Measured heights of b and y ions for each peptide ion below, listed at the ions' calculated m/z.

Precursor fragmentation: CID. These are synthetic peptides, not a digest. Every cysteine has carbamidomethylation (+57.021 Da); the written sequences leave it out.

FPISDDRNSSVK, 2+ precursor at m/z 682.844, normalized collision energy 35
[
245.128 / 1000 b2
246.181 / 667 y2
333.213 / 667 y3
358.213 / 1000 b3
403.212 / 667 y7++
445.245 / 333 b4
504.241 / 1333 y9++
516.741 / 667 b9++
560.271 / 5000 b5
609.791 / 10000 b11++
675.298 / 3000 b6
690.389 / 2666 y6
805.416 / 3000 y7
831.400 / 667 b7
920.443 / 1333 y8
1007.475 / 5000 y9
1032.474 / 667 b9
1119.506 / 1333 b10
1120.559 / 3667 y10
1217.612 / 667 y11
1218.575 / 4333 b11
]

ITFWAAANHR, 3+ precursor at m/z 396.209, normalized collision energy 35
[
215.139 / 1100 b2
320.170 / 200 y6++
413.209 / 800 y7++
486.744 / 10000 y8++
497.258 / 100 y4
537.267 / 4399 y9++
568.295 / 100 y5
639.332 / 200 y6
]

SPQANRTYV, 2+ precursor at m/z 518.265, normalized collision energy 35
[
185.092 / 400 b2
281.150 / 1400 y2
313.151 / 300 b3
327.670 / 100 b6++
378.193 / 700 b7++
382.197 / 300 y3
384.188 / 800 b4
426.222 / 1899 y7++
459.725 / 10000 b8++
474.749 / 2900 y8++
498.231 / 300 b5
538.298 / 500 y4
652.341 / 2100 y5
654.332 / 1100 b6
723.378 / 3201 y6
755.379 / 2600 b7
851.437 / 1500 y7
918.443 / 900 b8
]

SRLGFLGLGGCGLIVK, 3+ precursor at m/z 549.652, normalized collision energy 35
[
207.627 / 435 b4++
236.678 / 652 y4++
244.140 / 1740 b2
246.181 / 1740 y2
265.189 / 217 y5++
337.703 / 1522 b6++
345.204 / 652 y6++
357.224 / 1087 b3
359.265 / 3262 y3
366.214 / 1957 b7++
373.715 / 1522 y7++
402.226 / 4565 y8++
414.246 / 5435 b4
422.756 / 7173 b8++
451.266 / 5869 b9++
458.768 / 3044 y9++
472.349 / 1522 y4
479.777 / 2391 b10++
487.279 / 3696 y10++
529.371 / 3696 y5
543.821 / 2610 y11++
559.792 / 652 b11++
561.314 / 217 b5
588.303 / 652 b12++
617.355 / 652 y12++
644.845 / 4565 b13++
645.866 / 1305 y13++
674.398 / 2174 b6
689.401 / 2610 y6
701.387 / 5869 b14++
702.408 / 4131 y14++
731.420 / 2827 b7
746.423 / 4348 y7
750.921 / 10000 b15++
780.458 / 1740 y15++
803.444 / 7607 y8
844.504 / 1957 b8
901.525 / 652 b9
916.528 / 435 y9
973.550 / 435 y10
]

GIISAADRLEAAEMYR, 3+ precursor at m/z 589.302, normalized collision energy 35
[
171.113 / 100 b2
175.119 / 200 y1
284.197 / 700 b3
335.155 / 300 y5++
338.182 / 1200 y2
371.229 / 1200 b4
392.719 / 600 b8++
435.195 / 600 y7++
442.266 / 800 b5
449.261 / 1000 b9++
469.223 / 1801 y3
491.737 / 200 y8++
513.783 / 3899 b10++
549.301 / 3899 b11++
569.787 / 700 y9++
598.265 / 2700 y4
627.301 / 1801 y10++
628.330 / 200 b7
649.341 / 2800 b13++
662.819 / 6001 y11++
669.302 / 2000 y5
698.338 / 2800 y12++
714.861 / 900 b14++
740.340 / 2800 y6
741.854 / 10000 y13++
784.431 / 800 b8
796.393 / 700 b15++
798.396 / 3501 y14++
869.382 / 1100 y7
897.515 / 500 b9
1026.558 / 800 b10
1097.595 / 300 b11
]

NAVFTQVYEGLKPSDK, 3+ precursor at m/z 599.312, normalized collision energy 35
[
186.087 / 300 b2
285.156 / 1500 b3
432.224 / 200 b4
518.769 / 100 y9++
568.303 / 200 y10++
574.320 / 200 y5
632.333 / 300 y11++
682.856 / 1000 y12++
756.391 / 6602 y13++
805.925 / 10000 y14++
841.443 / 200 y15++
]

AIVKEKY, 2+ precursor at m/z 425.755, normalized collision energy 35
[
182.081 / 2100 y1
185.128 / 2800 b2
206.650 / 200 b4++
284.197 / 600 b3
310.176 / 500 y2
333.695 / 3899 y5++
335.218 / 200 b6++
390.237 / 1700 y6++
412.292 / 600 b4
439.219 / 700 y3
541.334 / 1100 b5
567.314 / 2900 y4
666.382 / 10000 y5
669.429 / 2300 b6
779.466 / 100 y6
]

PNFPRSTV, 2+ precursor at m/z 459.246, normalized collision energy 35
[
212.103 / 5801 b2
219.134 / 100 y2
280.164 / 100 y5++
353.698 / 200 y6++
359.171 / 3999 b3
400.706 / 1400 b7++
410.719 / 500 y7++
559.320 / 10000 y5
612.325 / 200 b5
699.357 / 100 b6
706.388 / 7700 y6
800.405 / 400 b7
820.431 / 2300 y7
]

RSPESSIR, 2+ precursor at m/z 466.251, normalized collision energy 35
[
175.119 / 8677 y1
231.637 / 294 y4++
235.622 / 294 b4++
244.140 / 3677 b2
279.138 / 441 b5++
288.203 / 588 y2
296.158 / 294 y5++
322.654 / 883 b6++
341.193 / 1765 b3
344.685 / 2206 y6++
375.235 / 735 y3
379.196 / 1177 b7++
388.201 / 3823 y7++
462.267 / 3381 y4
470.236 / 441 b4
557.268 / 2354 b5
591.310 / 1323 y5
644.300 / 3970 b6
688.362 / 8970 y6
757.384 / 10000 b7
775.394 / 8086 y7
]

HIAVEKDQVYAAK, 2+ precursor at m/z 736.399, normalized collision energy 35
[
218.150 / 100 y2
251.150 / 2800 b2
289.187 / 600 y3
322.187 / 700 b3
421.256 / 1300 b4
452.250 / 1100 y4
461.243 / 100 b8++
510.777 / 300 b9++
526.275 / 300 y9++
550.298 / 1500 b5
551.319 / 800 y5
575.809 / 400 y10++
611.327 / 1300 y11++
627.828 / 3301 b11++
663.346 / 2400 b12++
667.869 / 2600 y12++
678.393 / 1500 b6
679.377 / 2300 y6
793.420 / 1100 b7
794.404 / 2000 y7
921.479 / 400 b8
922.499 / 1899 y8
1020.547 / 1100 b9
1051.542 / 2700 y9
1150.610 / 2000 y10
1183.611 / 1100 b10
1221.647 / 10000 y11
1254.648 / 1200 b11
1325.685 / 1200 b12
1334.731 / 300 y12
]

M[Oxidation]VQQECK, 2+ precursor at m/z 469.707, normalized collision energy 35
[
147.113 / 1451 y1
247.111 / 3386 b2
282.626 / 323 y4++
307.143 / 3386 y2
346.655 / 968 y5++
375.170 / 3064 b3
436.186 / 2903 y3
503.228 / 1613 b4
564.245 / 5483 y4
632.271 / 2419 b5
692.303 / 10000 y5
791.372 / 968 y6
792.302 / 2097 b6
]

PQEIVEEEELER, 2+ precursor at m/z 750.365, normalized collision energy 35
[
226.119 / 1400 b2
304.162 / 500 y2
355.161 / 3999 b3
417.246 / 1000 y3
468.245 / 3701 b4
546.288 / 1700 y4
567.314 / 2500 b5
675.331 / 2400 y5
696.356 / 1600 b6
701.838 / 400 y11++
804.373 / 3701 y6
825.399 / 900 b7
933.416 / 8701 y7
954.441 / 700 b8
1032.484 / 10000 y8
1083.484 / 700 b9
1145.568 / 4600 y9
1196.568 / 600 b10
1274.611 / 7700 y10
1325.611 / 700 b11
1402.670 / 200 y11
]

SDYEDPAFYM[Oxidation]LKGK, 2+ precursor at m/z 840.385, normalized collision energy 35
[
332.229 / 326 y3
366.130 / 652 b3
445.313 / 217 y4
495.172 / 761 b4
535.789 / 1631 y9++
592.349 / 1196 y5
593.302 / 761 y10++
610.199 / 2717 b5
657.824 / 326 y11++
707.252 / 978 b6
738.821 / 217 b12++
739.355 / 4565 y12++
755.412 / 1631 y6
767.332 / 217 b13++
778.289 / 761 b7
796.869 / 761 y13++
902.480 / 870 y7
925.357 / 1087 b8
973.518 / 435 y8
1070.570 / 10000 y9
1088.421 / 544 b9
1185.597 / 1957 y10
1235.456 / 217 b10
1314.640 / 435 y11
1348.540 / 326 b11
1476.635 / 326 b12
1477.703 / 217 y12
]

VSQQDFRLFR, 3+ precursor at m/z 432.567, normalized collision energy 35
[
187.108 / 800 b2
369.724 / 7500 y5++
427.238 / 200 y6++
491.267 / 1300 y7++
555.296 / 5000 y8++
558.252 / 2000 b5
591.373 / 200 y4
598.812 / 10000 y9++
]